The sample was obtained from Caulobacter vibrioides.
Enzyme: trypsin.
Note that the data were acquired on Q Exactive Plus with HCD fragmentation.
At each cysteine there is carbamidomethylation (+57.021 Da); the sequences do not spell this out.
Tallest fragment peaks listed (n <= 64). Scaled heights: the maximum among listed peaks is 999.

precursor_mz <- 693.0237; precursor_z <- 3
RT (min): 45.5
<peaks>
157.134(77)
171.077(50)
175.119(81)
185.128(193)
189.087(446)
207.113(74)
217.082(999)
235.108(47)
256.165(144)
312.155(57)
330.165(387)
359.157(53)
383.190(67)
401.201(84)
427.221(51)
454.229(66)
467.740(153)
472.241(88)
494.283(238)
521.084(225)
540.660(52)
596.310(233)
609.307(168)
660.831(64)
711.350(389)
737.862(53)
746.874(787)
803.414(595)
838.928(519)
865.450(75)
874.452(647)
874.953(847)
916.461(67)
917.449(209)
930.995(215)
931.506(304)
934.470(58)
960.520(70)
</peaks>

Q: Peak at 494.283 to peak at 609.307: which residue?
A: Taking the difference yields 115.024, in agreement with aspartate (D), residue mass 115.027.

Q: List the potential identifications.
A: SEIAALATETGVPIDDYRR (prob. 99%)

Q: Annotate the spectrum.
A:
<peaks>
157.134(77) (internal IA-CO)
171.077(50) (?)
175.119(81) (y1)
185.128(193) (internal IA)
189.087(446) (a2)
207.113(74) (?)
217.082(999) (b2)
235.108(47) (?)
256.165(144) (internal IAA)
312.155(57) (b3-H2O)
330.165(387) (b3)
359.157(53) (?)
383.190(67) (b4-H2O)
401.201(84) (b4)
427.221(51) (?)
454.229(66) (b5-H2O)
467.740(153) (y7 2+)
472.241(88) (b5)
494.283(238) (y3)
521.084(225) (?)
540.660(52) (?)
596.310(233) (y10 2+)
609.307(168) (y4)
660.831(64) (y11 2+)
711.350(389) (y12 2+)
737.862(53) (y13-H2O 2+)
746.874(787) (y13 2+)
803.414(595) (y14 2+)
838.928(519) (y15 2+)
865.450(75) (y16-H2O 2+)
874.452(647) (y16 2+)
874.953(847) (y16 2+ isotope)
916.461(67) (y7-H2O)
917.449(209) (y7-NH3)
930.995(215) (y17 2+)
931.506(304) (?)
934.470(58) (y7)
960.520(70) (?)
</peaks>

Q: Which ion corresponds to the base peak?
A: That's b2 at m/z 217.082, in other words the first 2 residues (SE), charge 1+.

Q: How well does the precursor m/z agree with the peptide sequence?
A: Compared with the calculated m/z (693.0235), the error amounts to +0.3 ppm.